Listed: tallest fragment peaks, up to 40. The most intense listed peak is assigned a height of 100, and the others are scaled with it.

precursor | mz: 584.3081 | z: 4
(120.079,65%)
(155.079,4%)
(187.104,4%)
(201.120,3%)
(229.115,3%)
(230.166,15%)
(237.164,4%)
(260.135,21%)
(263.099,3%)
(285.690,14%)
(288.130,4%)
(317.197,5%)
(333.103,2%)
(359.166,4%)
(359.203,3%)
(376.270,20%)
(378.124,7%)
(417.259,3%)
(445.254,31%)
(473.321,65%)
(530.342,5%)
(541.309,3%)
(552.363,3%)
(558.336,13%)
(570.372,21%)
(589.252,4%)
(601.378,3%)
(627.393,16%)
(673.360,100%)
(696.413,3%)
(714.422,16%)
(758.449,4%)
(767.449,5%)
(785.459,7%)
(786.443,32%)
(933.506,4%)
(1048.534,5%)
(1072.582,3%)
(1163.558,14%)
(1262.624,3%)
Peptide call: no reliable match
Neutral mass: 2333.203 Da

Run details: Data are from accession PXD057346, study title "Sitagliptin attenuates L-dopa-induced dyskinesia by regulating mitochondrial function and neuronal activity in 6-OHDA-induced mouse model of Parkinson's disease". organism=Mus musculus. Enzyme: trypsin. Fragment spectra were generated by HCD and measured on Orbitrap Exploris 240.